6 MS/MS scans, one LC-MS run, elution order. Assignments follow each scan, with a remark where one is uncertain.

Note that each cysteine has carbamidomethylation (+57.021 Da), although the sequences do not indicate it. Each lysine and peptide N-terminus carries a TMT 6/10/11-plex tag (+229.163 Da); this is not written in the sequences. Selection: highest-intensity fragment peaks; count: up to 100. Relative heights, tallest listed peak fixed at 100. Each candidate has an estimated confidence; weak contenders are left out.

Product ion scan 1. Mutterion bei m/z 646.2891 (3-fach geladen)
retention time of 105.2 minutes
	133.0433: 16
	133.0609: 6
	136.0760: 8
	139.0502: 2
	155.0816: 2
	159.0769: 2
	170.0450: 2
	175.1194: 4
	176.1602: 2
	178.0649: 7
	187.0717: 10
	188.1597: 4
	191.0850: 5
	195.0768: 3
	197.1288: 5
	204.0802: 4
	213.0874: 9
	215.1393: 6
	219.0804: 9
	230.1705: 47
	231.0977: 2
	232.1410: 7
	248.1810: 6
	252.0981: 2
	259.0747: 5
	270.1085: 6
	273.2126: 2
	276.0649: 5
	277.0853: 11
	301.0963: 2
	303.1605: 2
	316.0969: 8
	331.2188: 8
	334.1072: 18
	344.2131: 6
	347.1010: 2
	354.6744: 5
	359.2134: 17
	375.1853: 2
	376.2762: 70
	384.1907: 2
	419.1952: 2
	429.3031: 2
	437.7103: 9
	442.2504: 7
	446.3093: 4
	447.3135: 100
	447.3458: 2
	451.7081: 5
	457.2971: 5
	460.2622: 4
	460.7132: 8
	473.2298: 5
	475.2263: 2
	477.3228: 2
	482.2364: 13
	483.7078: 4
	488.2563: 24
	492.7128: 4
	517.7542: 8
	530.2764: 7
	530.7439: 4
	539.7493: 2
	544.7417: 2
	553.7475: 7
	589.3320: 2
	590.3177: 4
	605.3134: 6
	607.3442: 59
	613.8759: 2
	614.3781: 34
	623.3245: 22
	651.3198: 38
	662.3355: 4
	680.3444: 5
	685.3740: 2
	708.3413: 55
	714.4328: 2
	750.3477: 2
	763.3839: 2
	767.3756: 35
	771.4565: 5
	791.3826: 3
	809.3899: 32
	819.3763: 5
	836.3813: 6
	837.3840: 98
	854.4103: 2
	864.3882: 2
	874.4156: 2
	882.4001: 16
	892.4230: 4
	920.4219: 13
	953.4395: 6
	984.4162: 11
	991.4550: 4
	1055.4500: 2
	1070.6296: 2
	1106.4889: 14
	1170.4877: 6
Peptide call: no peptide assigned
Observed mass: 1935.845 Da

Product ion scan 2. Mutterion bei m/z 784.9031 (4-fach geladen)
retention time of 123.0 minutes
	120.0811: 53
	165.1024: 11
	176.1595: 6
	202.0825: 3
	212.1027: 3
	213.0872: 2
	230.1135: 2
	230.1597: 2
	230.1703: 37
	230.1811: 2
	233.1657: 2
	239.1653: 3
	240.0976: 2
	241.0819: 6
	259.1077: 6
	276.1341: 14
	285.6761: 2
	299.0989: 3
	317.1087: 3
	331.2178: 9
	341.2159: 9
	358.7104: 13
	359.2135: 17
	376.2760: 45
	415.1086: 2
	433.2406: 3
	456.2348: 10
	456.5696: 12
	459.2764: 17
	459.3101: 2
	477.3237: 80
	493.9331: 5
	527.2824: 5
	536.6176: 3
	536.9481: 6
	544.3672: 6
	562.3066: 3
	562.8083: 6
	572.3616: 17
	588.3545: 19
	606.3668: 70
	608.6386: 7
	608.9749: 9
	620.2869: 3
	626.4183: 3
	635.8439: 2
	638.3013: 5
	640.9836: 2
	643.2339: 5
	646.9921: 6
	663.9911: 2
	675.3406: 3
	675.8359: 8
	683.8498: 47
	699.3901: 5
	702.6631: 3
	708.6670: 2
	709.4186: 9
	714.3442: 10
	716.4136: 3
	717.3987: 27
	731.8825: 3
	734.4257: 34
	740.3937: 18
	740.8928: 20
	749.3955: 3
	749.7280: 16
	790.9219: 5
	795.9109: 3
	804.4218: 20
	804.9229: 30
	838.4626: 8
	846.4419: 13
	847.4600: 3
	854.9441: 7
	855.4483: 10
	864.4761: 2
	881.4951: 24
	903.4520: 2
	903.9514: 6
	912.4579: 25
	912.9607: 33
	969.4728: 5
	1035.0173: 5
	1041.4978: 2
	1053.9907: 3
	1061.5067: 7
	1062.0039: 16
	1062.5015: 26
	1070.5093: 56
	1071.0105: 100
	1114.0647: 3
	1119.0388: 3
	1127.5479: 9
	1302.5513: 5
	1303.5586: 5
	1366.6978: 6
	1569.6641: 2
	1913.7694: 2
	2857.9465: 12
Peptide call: TQLHEERQDIQTDNSDIFQETK via the M+3 peak - 0.99
Modified residues: only the fixed ones
Molecular formula: C127[13C]8H215N35[15N]2O48
Monoisotopic mass: 3132.5729 Da
Share of listed intensity explained: 83%
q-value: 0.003
Source protein: Thyroid receptor-interacting protein 11 (TRIP11, Q15643)
Location: 977-998
Species: Homo sapiens
Observed mass: 3135.583 Da (M+3 peak)
Residues the ladder does not order: E6-R7, Q8-D9, S15-D16
Assignments: 376.2760 is y1, 477.3237 is y2, 239.1653 is y2²⁺, 606.3668 is y3, 734.4257 is y4, 881.4951 is y5, 331.2178 is b1, 459.2764 is b2, 572.3616 is b3, 709.4186 is b4, 838.4626 is b5, 562.3066 is b7²⁺, 1366.6978 is b9, 683.8498 is b9²⁺, 456.2348 is b9³⁺, 740.3937 is b10²⁺, 493.9331 is b10³⁺, 804.4218 is b11²⁺, 536.6176 is b11³⁺, 854.9441 is b12²⁺, 912.4579 is b13²⁺, 608.6386 is b13³⁺, 969.4728 is b14²⁺, 1070.5093 is b16²⁺, 459.3101 is y2-H2O, 230.1597 is y2-H2O²⁺, 588.3545 is y3-H2O, 716.4136 is y4-H2O, 717.3987 is y4-NH3, 358.7104 is y4-H2O²⁺, 675.3406 is b9-NH3²⁺, 731.8825 is b10-NH3²⁺, 795.9109 is b11-NH3²⁺, 903.4520 is b13-H2O²⁺, 903.9514 is b13-NH3²⁺, 1061.5067 is b16-H2O²⁺, 1062.0039 is b16-NH3²⁺, 544.3672 is a3, 202.0825 is int(NS), 212.1027 is int(QT-H2O), 230.1135 is int(QT), 276.1341 is int(FQ), 299.0989 is int(DNS-H2O), 317.1087 is int(DNS), 120.0811 is immonium F, 230.1703 is whole tag, 359.2135 is y4-H2O²⁺ iso1, 456.5696 is b9³⁺ iso1, 536.9481 is b11³⁺ iso1, 562.8083 is b7²⁺ iso1, 608.9749 is b13³⁺ iso1, 740.8928 is b10²⁺ iso1, 804.9229 is b11²⁺ iso1, 855.4483 is b12²⁺ iso1, 912.9607 is b13²⁺ iso1, 1062.5015 is b16-NH3²⁺ iso1, 1071.0105 is b16²⁺ iso1

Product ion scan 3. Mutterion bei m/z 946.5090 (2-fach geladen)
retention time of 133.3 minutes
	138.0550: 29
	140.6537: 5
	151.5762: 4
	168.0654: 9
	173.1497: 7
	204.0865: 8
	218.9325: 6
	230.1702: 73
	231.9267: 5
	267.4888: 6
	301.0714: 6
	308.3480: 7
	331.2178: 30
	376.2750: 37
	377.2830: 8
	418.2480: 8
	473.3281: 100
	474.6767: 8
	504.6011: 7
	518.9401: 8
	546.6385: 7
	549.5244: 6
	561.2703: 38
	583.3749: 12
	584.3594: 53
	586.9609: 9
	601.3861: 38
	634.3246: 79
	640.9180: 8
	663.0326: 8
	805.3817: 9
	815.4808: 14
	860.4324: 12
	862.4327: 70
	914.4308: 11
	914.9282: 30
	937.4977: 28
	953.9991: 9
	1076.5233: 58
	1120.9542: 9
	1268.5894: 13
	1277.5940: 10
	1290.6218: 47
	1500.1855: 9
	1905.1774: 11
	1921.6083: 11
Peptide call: TSTDLDVDVDQPK via the M+1 peak - 0.99
Modified residues: only the fixed ones
Molecular formula: C75[13C]8H137N17[15N]2O30
Monoisotopic mass: 1889.9988 Da
Share of listed intensity explained: 66%
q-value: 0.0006
Source protein: Latent-transforming growth factor beta-binding protein 1 (LTBP1, Q14766)
Location: 1331-1343
Species: Homo sapiens
Observed mass: 1891.003 Da (M+1 peak)
Residues the ladder does not order: T3-D4, L5-D6, V7-D8, V9-D10
Assignments: 376.2750 is y1, 473.3281 is y2, 601.3861 is y3, 815.4808 is y5, 331.2178 is b1, 418.2480 is b2, 634.3246 is b4, 862.4327 is b6, 1076.5233 is b8, 1290.6218 is b10, 583.3749 is y3-H2O, 584.3594 is y3-NH3, 937.4977 is precursor-NH3²⁺, 230.1702 is whole tag

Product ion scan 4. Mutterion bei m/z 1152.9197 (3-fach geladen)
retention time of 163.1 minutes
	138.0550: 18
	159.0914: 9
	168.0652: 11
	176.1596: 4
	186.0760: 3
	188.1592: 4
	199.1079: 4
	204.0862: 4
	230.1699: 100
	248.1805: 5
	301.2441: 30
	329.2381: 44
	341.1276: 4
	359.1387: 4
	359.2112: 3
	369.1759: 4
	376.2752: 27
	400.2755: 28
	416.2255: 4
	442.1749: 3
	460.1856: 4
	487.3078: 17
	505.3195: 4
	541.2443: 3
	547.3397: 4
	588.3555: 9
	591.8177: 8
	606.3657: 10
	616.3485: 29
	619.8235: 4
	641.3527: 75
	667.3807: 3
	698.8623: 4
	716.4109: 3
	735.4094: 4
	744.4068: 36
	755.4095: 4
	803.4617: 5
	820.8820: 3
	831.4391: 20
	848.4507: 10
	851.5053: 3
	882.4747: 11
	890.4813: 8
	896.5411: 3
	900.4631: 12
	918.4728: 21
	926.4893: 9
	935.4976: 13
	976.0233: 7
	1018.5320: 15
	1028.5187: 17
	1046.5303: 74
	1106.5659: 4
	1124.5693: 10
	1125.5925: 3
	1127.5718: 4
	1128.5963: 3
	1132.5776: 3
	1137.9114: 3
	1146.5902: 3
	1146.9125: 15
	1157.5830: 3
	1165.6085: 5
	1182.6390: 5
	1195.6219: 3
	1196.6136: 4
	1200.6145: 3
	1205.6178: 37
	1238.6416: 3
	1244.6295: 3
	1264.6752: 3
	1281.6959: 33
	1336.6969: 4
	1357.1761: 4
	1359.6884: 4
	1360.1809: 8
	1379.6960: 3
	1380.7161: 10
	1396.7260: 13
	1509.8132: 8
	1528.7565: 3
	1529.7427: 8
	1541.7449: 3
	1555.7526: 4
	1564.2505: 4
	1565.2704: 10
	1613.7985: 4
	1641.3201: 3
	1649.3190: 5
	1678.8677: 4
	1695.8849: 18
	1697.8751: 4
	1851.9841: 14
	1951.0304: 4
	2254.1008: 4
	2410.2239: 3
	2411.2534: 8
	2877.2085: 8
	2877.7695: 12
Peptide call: VASEQSSQPTCTVGVWIDVGSRFETEK via the M+1 peak - 0.99
Modified residues: only the fixed ones
Molecular formula: C144[13C]8H241N37[15N]2O50S
Monoisotopic mass: 3454.7444 Da
Share of listed intensity explained: 78%
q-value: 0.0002
Source protein: Cytochrome b-c1 complex subunit 1, mitochondrial (UQCRC1, P31930)
Location: 59-85
Species: Homo sapiens
Observed mass: 3455.737 Da (M+1 peak)
Residues the ladder does not order: P9-T10, C11-T12, G14-V15, G20-R22
Assignments: 376.2752 is y1, 505.3195 is y2, 606.3657 is y3, 735.4094 is y4, 882.4747 is y5, 1182.6390 is y8, 591.8177 is y8²⁺, 1281.6959 is y9, 641.3527 is y9²⁺, 1396.7260 is y10, 698.8623 is y10²⁺, 1509.8132 is y11, 755.4095 is y11²⁺, 1695.8849 is y12, 848.4507 is y12²⁺, 1851.9841 is y14, 926.4893 is y14²⁺, 1951.0304 is y15, 976.0233 is y15²⁺, 1106.5659 is y17²⁺, 2410.2239 is y19, 1205.6178 is y19²⁺, 1528.7565 is y25²⁺, 1564.2505 is y26²⁺, 329.2381 is b1, 400.2755 is b2, 487.3078 is b3, 616.3485 is b4, 744.4068 is b5, 831.4391 is b6, 918.4728 is b7, 1046.5303 is b8, 1244.6295 is b10, 588.3555 is y3-H2O, 1165.6085 is y8-NH3, 1264.6752 is y9-NH3, 1379.6960 is y10-NH3, 1678.8677 is y12-NH3, 1196.6136 is y19-H2O²⁺, 1555.7526 is y26-NH3²⁺, 900.4631 is b7-H2O, 1028.5187 is b8-H2O, 301.2441 is a1, 716.4109 is a5, 890.4813 is a7, 1018.5320 is a8, 1146.5902 is precursor-H2O³⁺, 1146.9125 is precursor-NH3³⁺, 199.1079 is int(PT), 341.1276 is int(PTC-H2O), 359.1387 is int(PTC), 460.1856 is int(PTCT), 159.0914 is immonium W, 230.1699 is whole tag

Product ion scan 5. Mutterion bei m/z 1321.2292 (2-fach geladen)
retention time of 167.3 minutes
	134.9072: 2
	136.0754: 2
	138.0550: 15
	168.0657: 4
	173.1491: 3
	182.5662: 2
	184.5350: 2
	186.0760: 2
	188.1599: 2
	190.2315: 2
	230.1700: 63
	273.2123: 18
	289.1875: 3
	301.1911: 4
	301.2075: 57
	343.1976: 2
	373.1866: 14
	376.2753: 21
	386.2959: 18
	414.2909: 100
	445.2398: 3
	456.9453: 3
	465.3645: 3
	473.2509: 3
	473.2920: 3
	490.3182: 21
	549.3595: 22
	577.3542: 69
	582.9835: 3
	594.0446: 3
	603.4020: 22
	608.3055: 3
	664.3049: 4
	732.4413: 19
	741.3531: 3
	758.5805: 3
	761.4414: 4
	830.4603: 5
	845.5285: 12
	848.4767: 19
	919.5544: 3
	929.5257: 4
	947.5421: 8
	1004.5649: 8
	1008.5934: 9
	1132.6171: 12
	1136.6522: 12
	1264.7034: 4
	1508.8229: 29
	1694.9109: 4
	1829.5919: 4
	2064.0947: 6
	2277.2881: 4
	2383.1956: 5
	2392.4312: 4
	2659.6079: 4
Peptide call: ALYPSSVGQPFQGAYLEINK via the M+1 peak - 0.99
Modified residues: only the fixed ones
Molecular formula: C117[13C]8H192N26[15N]2O34
Monoisotopic mass: 2639.4365 Da
Share of listed intensity explained: 86%
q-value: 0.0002
Source protein: Unconventional myosin-Ib (MYO1B, O43795)
Location: 953-972
Species: Homo sapiens
Observed mass: 2640.444 Da (M+1 peak)
Residues the ladder does not order: P4-S5, P10-F11, G13-A14
Assignments: 376.2753 is y1, 490.3182 is y2, 603.4020 is y3, 732.4413 is y4, 845.5285 is y5, 1008.5934 is y6, 1136.6522 is y8, 1264.7034 is y9, 1508.8229 is y11, 2064.0947 is y17, 301.2075 is b1, 414.2909 is b2, 577.3542 is b3, 761.4414 is b5, 848.4767 is b6, 947.5421 is b7, 1004.5649 is b8, 1132.6171 is b9, 473.2920 is y2-NH3, 830.4603 is b6-H2O, 929.5257 is b7-H2O, 273.2123 is a1, 386.2959 is a2, 549.3595 is a3, 373.1866 is int(QPF), 664.3049 is int(PFQGAY), 136.0754 is immonium Y, 230.1700 is whole tag

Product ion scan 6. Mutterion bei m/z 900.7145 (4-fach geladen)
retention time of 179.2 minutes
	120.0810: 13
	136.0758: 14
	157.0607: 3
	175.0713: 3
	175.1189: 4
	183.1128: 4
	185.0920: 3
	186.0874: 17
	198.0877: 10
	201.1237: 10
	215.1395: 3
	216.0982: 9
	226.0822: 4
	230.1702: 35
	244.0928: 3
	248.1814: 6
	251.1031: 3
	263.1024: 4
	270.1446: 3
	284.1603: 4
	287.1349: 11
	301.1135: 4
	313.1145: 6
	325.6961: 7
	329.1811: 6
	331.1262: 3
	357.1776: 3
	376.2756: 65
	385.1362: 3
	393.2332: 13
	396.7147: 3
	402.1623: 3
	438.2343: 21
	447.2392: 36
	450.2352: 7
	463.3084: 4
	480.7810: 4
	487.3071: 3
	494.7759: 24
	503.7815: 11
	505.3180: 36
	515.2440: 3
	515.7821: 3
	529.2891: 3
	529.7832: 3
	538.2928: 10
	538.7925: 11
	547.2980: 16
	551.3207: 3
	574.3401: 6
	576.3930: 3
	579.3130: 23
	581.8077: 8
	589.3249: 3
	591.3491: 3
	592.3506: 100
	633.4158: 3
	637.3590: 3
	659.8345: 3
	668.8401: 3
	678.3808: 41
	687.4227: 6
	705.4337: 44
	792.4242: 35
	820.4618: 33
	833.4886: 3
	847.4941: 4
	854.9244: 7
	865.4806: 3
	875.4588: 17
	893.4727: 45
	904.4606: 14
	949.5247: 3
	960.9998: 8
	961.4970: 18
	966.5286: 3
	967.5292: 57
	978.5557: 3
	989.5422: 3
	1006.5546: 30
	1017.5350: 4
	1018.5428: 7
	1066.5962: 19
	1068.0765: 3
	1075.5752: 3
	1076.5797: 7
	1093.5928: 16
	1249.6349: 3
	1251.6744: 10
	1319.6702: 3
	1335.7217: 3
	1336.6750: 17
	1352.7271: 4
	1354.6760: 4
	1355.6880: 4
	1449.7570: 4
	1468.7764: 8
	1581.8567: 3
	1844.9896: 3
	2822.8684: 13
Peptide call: YWVNTLSSSSLLTNADYTTGQVFDLSEK via the M+2 peak - 0.90; or YWVNTLSSSSLLTN[Deamidated]ADYTTGQVFDLSEK via the M+1 peak - 0.10
Either deamidation, or the instrument picked a heavier isotope.
Modified residues: only the fixed ones
Molecular formula: C156[13C]8H251N35[15N]2O53
Monoisotopic mass: 3596.8292 Da
Share of listed intensity explained: 70%
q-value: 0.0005
Source protein: COP9 signalosome complex subunit 5 (COPS5, Q92905)
Location: 245-272
Species: Homo sapiens
Observed mass: 3598.829 Da (M+2 peak)
Residues the ladder does not order: L11-T18, G20-Q21
Assignments (top candidate): 376.2756 is y1, 505.3180 is y2, 592.3506 is y3, 705.4337 is y4, 820.4618 is y5, 967.5292 is y6, 1066.5962 is y7, 1251.6744 is y9, 1352.7271 is y10, 393.2332 is b1, 579.3130 is b2, 678.3808 is b3, 792.4242 is b4, 893.4727 is b5, 1006.5546 is b6, 1093.5928 is b7, 1354.6760 is b10, 487.3071 is y2-H2O, 574.3401 is y3-H2O, 687.4227 is y4-H2O, 949.5247 is y6-H2O, 875.4588 is b5-H2O, 1075.5752 is b7-H2O, 1249.6349 is b9-H2O, 1336.6750 is b10-H2O, 1449.7570 is b11-H2O, 551.3207 is a2, 865.4806 is a5, 978.5557 is a6, 157.0607 is int(SS-H2O), 175.0713 is int(SS), 183.1128 is int(LS-H2O), 186.0874 is int(NA), 198.0877 is int(NT-H2O), 201.1237 is int(LS), 215.1395 is int(TL), 216.0982 is int(NT), 263.1024 is int(FD), 287.1349 is int(TNA), 301.1135 is int(NAD), 329.1811 is int(NTL), 402.1623 is int(TNAD), 120.0810 is immonium F, 136.0758 is immonium Y, 230.1702 is whole tag, 1076.5797 is b7-H2O iso1, 1355.6880 is b10 iso1

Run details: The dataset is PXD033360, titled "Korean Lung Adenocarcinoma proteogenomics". Organism: Homo sapiens. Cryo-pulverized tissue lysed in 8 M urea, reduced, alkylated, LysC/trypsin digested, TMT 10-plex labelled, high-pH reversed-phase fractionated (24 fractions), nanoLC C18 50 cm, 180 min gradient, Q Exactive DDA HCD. Sample details: material: lung tissue; clinical group: never-smoker lung adenocarcinoma without EGFR or ALK alteration; extract: tryptic peptides, high-pH reversed-phase fraction, global proteome; fraction: 14. Enzyme used for proteolysis: trypsin. Measured on Q Exactive (HCD).